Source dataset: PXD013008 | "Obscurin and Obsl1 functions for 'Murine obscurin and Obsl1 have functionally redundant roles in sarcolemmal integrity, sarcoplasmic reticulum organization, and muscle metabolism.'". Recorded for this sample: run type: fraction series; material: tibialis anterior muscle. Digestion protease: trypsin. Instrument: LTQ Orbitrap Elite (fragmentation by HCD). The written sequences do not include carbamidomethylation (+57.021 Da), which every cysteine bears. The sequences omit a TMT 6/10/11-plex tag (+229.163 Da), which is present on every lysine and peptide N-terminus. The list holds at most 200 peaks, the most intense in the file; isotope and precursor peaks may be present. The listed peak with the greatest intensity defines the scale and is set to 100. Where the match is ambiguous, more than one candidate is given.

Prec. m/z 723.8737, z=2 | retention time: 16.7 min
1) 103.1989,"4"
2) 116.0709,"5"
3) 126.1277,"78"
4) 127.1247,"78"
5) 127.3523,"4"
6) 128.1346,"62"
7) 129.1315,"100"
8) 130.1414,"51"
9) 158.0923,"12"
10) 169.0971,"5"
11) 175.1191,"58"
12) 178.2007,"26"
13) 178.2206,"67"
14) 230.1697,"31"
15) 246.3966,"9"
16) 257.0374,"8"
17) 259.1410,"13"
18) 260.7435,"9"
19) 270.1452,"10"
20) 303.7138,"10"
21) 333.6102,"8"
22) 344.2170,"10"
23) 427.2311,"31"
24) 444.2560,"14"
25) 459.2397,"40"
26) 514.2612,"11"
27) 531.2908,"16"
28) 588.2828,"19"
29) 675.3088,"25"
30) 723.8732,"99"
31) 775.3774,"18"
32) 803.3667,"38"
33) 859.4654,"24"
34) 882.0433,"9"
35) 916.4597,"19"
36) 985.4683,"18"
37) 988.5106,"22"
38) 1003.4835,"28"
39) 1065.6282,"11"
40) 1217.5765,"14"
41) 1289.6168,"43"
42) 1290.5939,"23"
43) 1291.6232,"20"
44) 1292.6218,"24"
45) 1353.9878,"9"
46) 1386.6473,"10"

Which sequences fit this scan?
  NDESQLSPATR - 99%

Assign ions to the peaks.
  126.1277 reporter
  127.1247 reporter
  128.1346 reporter
  129.1315 reporter
  130.1414 reporter
  158.0923 y1-NH3
  169.0971 int PA
  175.1191 y1
  230.1697 tag ion
  259.1410 y2-NH3
  270.1452 int PAT
  344.2170 b1
  427.2311 y4-NH3
  444.2560 y4
  459.2397 b2
  514.2612 y5-NH3
  531.2908 y5
  588.2828 b3
  675.3088 b4
  723.8732 precursor++
  775.3774 a5
  803.3667 b5
  859.4654 y8
  916.4597 b6
  985.4683 b7-H2O
  988.5106 y9
  1003.4835 b7

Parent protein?
Plectin (Plec, Q9QXS1), residues 722 to 732.

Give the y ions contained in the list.
y1, y4, y5, y8 and y9.

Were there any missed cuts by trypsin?
It has none.

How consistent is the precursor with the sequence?
A theoretical m/z of 723.8729 puts the error at +1.1 ppm.